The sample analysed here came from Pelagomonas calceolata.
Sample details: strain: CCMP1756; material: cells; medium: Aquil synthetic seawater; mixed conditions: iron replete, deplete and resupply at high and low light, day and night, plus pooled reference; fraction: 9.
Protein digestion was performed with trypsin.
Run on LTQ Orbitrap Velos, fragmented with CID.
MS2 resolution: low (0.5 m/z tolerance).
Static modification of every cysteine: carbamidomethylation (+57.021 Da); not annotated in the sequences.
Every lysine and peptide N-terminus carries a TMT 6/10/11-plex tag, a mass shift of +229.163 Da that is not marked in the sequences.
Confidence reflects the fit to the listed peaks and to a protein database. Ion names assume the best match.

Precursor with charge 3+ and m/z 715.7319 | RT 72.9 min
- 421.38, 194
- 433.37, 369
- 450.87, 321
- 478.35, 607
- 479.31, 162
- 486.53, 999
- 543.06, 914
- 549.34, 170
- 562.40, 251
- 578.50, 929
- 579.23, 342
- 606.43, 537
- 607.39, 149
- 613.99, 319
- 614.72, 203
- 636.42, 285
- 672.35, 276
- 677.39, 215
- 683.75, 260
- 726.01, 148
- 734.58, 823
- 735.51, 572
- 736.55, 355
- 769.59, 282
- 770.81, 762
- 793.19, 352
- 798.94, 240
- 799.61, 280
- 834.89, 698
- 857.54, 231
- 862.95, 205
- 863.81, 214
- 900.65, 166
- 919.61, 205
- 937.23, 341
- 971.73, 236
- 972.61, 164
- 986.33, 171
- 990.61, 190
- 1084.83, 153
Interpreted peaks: b11++ 578.50, y8 734.58, b16++ 770.81, b18++ 834.89, y4 478.35, y6 606.43, b12++ 613.99, b7 769.59, b17++ 798.94, b9 971.73, y7 677.39, b19++ 862.95, y10 919.61, y3 421.38, y11 990.61, b21++ 986.33, y5 549.34, b8 900.65, b9 iso1 972.61, y4 iso1 479.31, b10 1084.83, y6 iso1 607.39, b15-H2O++ 726.01
Hits:
1. GALAGGLMALAANAGAGAGFVR (confidence 99%)
Molecular formula: C91[13C]4H158N27[15N]O26S; Precursor mass error: +0.5 ppm; Intensity explained: 54%; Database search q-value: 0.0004; Organism: Pelagomonas calceolata; Measured neutral mass: 2144.174 Da; Order not shown by the fragments: G1-L7, N13-A14, F20-V21